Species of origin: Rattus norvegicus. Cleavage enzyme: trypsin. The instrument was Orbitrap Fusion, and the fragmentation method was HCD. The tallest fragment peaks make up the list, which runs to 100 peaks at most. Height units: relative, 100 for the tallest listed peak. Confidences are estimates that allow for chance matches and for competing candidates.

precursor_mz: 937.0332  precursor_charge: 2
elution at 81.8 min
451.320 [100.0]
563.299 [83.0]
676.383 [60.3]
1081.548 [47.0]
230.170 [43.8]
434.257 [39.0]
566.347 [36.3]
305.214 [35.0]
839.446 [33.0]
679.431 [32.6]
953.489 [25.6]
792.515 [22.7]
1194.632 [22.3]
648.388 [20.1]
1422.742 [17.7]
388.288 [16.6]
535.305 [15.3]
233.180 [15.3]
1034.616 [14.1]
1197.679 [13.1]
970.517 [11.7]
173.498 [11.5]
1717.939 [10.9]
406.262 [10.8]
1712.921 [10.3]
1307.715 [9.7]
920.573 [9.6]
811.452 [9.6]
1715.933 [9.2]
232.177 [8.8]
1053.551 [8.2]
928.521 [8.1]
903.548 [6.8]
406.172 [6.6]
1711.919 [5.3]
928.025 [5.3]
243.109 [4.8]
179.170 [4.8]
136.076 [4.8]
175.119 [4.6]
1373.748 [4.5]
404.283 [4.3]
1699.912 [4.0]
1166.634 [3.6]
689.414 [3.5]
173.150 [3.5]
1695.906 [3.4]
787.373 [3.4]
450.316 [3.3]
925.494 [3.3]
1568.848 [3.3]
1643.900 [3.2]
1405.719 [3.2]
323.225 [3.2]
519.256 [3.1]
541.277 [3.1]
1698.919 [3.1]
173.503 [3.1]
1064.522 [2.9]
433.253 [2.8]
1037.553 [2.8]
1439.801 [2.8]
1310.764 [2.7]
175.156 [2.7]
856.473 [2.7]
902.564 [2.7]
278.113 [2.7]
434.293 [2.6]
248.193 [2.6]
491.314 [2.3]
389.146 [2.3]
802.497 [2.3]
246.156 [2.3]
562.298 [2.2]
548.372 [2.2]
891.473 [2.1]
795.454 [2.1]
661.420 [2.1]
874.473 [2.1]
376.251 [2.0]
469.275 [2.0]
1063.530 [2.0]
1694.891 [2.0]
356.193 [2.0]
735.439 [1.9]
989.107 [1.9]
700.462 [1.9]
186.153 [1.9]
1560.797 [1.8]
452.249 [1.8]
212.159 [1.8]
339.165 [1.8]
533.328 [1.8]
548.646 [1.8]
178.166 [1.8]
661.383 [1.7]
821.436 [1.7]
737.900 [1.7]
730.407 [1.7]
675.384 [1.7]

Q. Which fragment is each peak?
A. 136.076: immonium Y, 243.109: internal NQ, 278.113: internal YN, 305.214: tag ion, 356.193: internal NQL, 406.172: internal YNQ, 406.262: a1, 434.257: b1, 434.293: y1-NH3, 451.320: y1, 469.275: internal NQLL, 519.256: internal IYNQ, 535.305: a2, 563.299: b2, 566.347: y2, 648.388: a3, 661.420: y3-H2O, 676.383: b3, 679.431: y3, 792.515: y4, 811.452: a4, 821.436: b4-H2O, 839.446: b4, 902.564: y5-H2O, 903.548: y5-NH3, 920.573: y5, 925.494: a5, 928.025: parent-H2O²⁺, 928.521: parent-NH3²⁺, 953.489: b5, 1034.616: y6, 1053.551: a6, 1063.530: b6-H2O, 1064.522: b6-NH3, 1081.548: b6, 1166.634: a7, 1194.632: b7, 1197.679: y7, 1307.715: b8, 1310.764: y8, 1405.719: b9-NH3, 1422.742: b9, 1439.801: y9

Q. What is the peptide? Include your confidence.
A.
1. [+304.2071]-EEIYNQLLDK[+304.2071] | secure
Probably co-isolated: [+304.2071]-ENLETSPFITPGK[+304.2071]PWEEAR, 3+, precursor 937.17. Ions: 175.119: y1, 246.156: y2, 661.383: b3, 787.373: y6, 891.473: b5, 1373.748: y9